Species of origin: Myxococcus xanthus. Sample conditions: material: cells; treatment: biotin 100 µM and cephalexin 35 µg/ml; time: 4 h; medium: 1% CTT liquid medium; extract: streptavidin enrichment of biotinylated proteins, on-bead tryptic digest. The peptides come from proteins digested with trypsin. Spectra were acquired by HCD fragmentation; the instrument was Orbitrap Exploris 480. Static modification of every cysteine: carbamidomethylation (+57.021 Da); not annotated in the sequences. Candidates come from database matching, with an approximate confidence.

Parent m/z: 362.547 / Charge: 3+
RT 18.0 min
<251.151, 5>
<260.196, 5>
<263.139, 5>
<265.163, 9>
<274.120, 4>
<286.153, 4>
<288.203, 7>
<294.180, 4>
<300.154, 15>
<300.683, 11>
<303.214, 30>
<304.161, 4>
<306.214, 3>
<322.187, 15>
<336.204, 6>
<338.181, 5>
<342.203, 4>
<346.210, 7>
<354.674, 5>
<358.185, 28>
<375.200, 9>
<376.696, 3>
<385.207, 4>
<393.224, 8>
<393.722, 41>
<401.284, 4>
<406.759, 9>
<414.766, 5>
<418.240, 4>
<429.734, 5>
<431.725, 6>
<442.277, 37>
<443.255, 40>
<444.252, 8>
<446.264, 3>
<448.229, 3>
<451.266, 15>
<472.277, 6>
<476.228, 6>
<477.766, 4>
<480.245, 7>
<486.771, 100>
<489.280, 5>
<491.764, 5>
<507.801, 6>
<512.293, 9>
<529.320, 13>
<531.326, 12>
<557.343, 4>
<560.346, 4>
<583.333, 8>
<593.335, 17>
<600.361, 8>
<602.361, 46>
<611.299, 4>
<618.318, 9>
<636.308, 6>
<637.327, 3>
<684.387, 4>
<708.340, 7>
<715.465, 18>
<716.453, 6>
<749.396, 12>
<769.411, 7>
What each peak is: {"y4^2+": 265.163, "y5^2+": 300.683, "y6-17^2+": 385.207, "y6^2+": 393.722, "y7^2+": 443.255, "y8-18^2+": 477.766, "y8^2+": 486.771, "y4-17": 512.293, "y4": 529.320, "y5-17": 583.333, "y5": 600.361, "y6-17": 769.411}
First choice: LSVWAPTRR
Est. probability: 99%
Theoretical neutral mass: 1084.6142 Da | Share of listed intensity explained: 35% | Neutral mass: 1084.619 Da | Order not shown by the fragments: P6-R9